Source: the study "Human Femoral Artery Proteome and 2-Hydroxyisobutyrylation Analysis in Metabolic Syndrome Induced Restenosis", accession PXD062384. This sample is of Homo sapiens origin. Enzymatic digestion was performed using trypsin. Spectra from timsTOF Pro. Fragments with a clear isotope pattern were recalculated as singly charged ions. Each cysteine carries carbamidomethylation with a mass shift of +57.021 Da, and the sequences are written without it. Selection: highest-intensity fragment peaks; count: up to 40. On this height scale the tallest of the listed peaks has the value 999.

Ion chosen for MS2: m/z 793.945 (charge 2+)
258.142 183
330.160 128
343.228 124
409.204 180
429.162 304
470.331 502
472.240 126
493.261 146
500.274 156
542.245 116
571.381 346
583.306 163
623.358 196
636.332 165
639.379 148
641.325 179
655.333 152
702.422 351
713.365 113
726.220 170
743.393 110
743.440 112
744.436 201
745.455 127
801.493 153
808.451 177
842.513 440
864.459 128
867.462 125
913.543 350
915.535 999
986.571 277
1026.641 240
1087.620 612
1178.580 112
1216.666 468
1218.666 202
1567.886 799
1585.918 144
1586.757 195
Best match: SLGIETAGGVMTPLIK
Probability: 0.99
Modified residues: none
Calculated mass: 1585.8749 Da
Bond coverage: 9 of 15
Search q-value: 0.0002
Measured neutral mass: 1585.875 Da
Peak identities:
258.142 183 b3
330.160 128 unassigned
343.228 124 unassigned
409.204 180 unassigned
429.162 304 unassigned
470.331 502 y4
472.240 126 unassigned
493.261 146 unassigned
500.274 156 b5
542.245 116 unassigned
571.381 346 y5
583.306 163 b6-H2O
623.358 196 unassigned
636.332 165 unassigned
639.379 148 unassigned
641.325 179 unassigned
655.333 152 unassigned
702.422 351 y6
713.365 113 unassigned
726.220 170 unassigned
743.393 110 unassigned
743.440 112 unassigned
744.436 201 unassigned
745.455 127 unassigned
801.493 153 y7
808.451 177 unassigned
842.513 440 unassigned
864.459 128 unassigned
867.462 125 b10-H2O
913.543 350 unassigned
915.535 999 y9
986.571 277 y10
1026.641 240 unassigned
1087.620 612 y11
1178.580 112 unassigned
1216.666 468 y12
1218.666 202 unassigned
1567.886 799 unassigned
1585.918 144 unassigned
1586.757 195 unassigned